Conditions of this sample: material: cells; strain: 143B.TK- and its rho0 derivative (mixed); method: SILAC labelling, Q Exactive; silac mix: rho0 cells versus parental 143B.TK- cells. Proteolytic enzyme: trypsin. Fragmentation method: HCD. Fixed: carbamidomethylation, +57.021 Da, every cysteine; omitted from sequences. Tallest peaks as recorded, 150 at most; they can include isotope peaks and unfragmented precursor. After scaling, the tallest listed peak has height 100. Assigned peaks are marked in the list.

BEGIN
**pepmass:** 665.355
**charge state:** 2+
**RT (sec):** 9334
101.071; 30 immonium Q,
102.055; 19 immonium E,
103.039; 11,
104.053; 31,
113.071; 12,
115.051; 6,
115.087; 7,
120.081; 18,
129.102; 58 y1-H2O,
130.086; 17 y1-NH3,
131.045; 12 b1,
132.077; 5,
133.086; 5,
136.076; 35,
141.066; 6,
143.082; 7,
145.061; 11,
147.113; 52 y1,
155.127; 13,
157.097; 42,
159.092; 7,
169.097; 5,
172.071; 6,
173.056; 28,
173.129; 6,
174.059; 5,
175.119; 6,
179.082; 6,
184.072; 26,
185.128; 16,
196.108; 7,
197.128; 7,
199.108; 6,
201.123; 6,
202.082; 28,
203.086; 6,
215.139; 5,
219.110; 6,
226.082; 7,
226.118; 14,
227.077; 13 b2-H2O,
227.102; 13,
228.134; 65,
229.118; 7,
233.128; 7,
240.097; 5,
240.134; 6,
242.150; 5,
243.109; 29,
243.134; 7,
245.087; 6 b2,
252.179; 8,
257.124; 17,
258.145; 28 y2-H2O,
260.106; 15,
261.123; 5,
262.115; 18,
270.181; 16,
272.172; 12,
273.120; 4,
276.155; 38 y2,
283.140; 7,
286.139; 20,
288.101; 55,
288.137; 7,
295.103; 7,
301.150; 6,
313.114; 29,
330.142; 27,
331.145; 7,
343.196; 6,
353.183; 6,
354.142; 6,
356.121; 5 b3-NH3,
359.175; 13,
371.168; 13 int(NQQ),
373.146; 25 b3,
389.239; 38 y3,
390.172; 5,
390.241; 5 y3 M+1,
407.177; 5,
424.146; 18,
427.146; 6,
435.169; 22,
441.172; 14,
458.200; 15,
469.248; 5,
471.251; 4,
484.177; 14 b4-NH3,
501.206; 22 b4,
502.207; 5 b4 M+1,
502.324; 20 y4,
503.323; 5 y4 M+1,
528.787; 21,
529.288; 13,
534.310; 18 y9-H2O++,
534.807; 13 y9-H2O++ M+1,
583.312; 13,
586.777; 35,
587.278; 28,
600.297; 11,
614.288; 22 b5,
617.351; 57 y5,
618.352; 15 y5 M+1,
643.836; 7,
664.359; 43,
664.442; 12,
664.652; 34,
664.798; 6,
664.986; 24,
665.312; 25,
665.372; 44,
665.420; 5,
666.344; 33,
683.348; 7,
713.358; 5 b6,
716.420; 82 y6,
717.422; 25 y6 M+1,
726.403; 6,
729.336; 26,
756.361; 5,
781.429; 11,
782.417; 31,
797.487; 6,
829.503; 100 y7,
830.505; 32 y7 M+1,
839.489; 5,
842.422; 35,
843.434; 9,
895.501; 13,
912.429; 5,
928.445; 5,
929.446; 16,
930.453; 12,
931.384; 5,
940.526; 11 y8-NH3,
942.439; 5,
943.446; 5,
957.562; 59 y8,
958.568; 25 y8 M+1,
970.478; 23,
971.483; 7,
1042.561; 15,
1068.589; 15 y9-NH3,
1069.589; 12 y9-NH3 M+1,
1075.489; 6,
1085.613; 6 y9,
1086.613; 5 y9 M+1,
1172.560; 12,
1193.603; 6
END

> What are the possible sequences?
(carb)-SNQQLVDIIEK [very strong]

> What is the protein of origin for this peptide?
Proteasome activator complex subunit 3 (PSME3, P61289), residues 111 to 121.